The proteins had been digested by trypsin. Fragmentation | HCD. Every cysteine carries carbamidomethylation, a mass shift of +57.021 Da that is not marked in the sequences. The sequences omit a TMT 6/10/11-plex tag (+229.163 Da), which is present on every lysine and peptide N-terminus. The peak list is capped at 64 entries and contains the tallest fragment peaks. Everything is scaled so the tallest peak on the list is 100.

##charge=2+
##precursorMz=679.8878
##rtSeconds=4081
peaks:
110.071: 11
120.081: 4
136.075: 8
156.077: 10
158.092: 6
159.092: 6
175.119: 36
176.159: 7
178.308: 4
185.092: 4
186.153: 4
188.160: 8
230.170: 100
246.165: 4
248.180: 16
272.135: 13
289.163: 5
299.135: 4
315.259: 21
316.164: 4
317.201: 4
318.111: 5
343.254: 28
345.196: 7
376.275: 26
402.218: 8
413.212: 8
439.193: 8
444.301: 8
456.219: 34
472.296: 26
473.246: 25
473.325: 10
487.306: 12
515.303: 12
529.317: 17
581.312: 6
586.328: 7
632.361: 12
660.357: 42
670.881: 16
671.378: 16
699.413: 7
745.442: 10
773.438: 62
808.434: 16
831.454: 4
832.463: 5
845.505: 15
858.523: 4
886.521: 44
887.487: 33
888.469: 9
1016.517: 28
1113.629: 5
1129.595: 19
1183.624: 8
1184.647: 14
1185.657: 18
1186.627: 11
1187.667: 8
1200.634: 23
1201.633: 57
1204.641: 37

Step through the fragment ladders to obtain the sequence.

The precursor is at m/z 679.8878, its charge is 2+, and its neutral mass is 1357.761 Da.

y series, C-terminal end first, starting from the mass of water plus a proton (19.018):
y1 175.119: +156.101 = R
y2 289.163: +114.044 = N
y4 473.246: +184.083 = tentatively P + S, order unknown
y5 586.328: +113.082 = L/I
y6 699.413: +113.085 = L/I
y? 1016.517: +317.104 = tentatively M + W, order unknown
MH+ minus the last y ion: 342.25 = L/I with the terminal +229.16

b series, N-terminal residue first, counted from a proton (1.007):
b1 343.254: +342.247 = L/I with the terminal +229.16
b2 472.296: +129.042 = E
b3 529.317: +57.021 = G
b4 660.357: +131.040 = M
b5 773.438: +113.081 = L/I
b6 886.521: +113.083 = L/I
b? 1184.647: +298.126 = a gap that this step does not resolve
Last b -> MH+ - H2O (whole peptide): 156.11 = R

Sequence with mass gaps: LEGMLL[184.083]NR. L is written for L/I.

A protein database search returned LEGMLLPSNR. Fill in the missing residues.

184.083 Da is PS, whose residues add up to 184.085.
Peptide mass: 1357.759 Da (calculated).

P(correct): 99%
Annotation: 230.170 (tag ion), 773.438 (b(5)), 886.521 (b(6)), 660.357 (b(4)), 175.119 (y(1)), 456.219 (y(4)-NH3), 343.254 (b(1)), 1016.517 (y(9)), 472.296 (b(2)), 473.246 (y(4)), 315.259 (a(1)), 1185.657 (b(9) M+1), 529.317 (b(3)), 671.378 (parent-NH3²⁺), 670.881 (parent-H2O²⁺), 1184.647 (b(9)), 272.135 (y(2)-NH3), 632.361 (a(4)), 745.442 (a(5)), 444.301 (a(2)), 699.413 (y(6)), 586.328 (y(5)), 158.092 (y(1)-NH3), 318.111 (int EGM), 289.163 (y(2)), 299.135 (int PSN), 185.092 (int PS)